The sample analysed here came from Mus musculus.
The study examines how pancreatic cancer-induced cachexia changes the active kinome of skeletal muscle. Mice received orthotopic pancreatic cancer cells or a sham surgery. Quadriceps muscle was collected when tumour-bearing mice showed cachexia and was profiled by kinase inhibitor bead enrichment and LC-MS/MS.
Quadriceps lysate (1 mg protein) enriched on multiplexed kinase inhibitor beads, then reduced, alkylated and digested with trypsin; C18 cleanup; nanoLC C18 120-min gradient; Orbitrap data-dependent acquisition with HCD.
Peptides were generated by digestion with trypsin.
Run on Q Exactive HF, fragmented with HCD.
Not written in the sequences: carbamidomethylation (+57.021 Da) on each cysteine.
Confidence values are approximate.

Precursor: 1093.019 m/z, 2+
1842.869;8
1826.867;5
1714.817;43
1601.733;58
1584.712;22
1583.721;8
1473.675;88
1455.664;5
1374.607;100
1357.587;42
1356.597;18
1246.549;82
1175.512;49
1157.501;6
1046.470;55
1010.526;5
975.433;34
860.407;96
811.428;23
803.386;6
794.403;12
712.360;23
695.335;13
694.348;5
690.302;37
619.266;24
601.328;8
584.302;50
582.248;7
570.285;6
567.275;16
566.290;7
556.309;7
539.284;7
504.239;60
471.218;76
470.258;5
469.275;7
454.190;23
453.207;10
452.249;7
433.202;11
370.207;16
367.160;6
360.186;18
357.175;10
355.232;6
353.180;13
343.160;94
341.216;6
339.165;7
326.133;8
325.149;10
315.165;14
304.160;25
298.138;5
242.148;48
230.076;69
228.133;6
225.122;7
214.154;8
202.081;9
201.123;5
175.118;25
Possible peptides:
  NDLQLQVQAEADGLADAEER (prob. 0.99)
Monoisotopic mass: 2184.0295 Da
Explained intensity: 94%
Bond coverage: 18 of 19
Protein match: Myosin-4 (Myh4, Q5SX39)
Residues: 889-908
Measured neutral mass: 2184.023 Da
Residues the ladder does not order: N1-D2
Annotated peaks: [(175.118, "y1"), (202.081, "a2"), (214.154, "int(LQ-CO)"), (228.133, "int(QV)"), (230.076, "b2"), (242.148, "int(LQ)"), (304.160, "y2"), (315.165, "a3"), (325.149, "b3-H2O"), (326.133, "b3-NH3"), (341.216, "int(LQV)"), (343.160, "b3"), (355.232, "int(LQL)"), (357.175, "int(DLQ)"), (370.207, "int(QLQ)"), (433.202, "y3"), (453.207, "b4-H2O"), (454.190, "b4-NH3"), (469.275, "int(QLQV)"), (470.258, "int(DLQL)"), (471.218, "b4"), (504.239, "y4"), (556.309, "a5"), (566.290, "b5-H2O"), (567.275, "b5-NH3"), (584.302, "b5"), (619.266, "y5"), (690.302, "y6"), (694.348, "b6-H2O"), (695.335, "b6-NH3"), (712.360, "b6"), (794.403, "b7-NH3"), (803.386, "y7"), (811.428, "b7"), (860.407, "y8"), (975.433, "y9"), (1010.526, "b9"), (1046.470, "y10"), (1157.501, "y11-H2O"), (1175.512, "y11"), (1246.549, "y12"), (1356.597, "y13-H2O"), (1357.587, "y13-NH3"), (1374.607, "y13"), (1455.664, "y14-H2O"), (1473.675, "y14"), (1583.721, "y15-H2O"), (1584.712, "y15-NH3"), (1601.733, "y15"), (1714.817, "y16"), (1842.869, "y17")]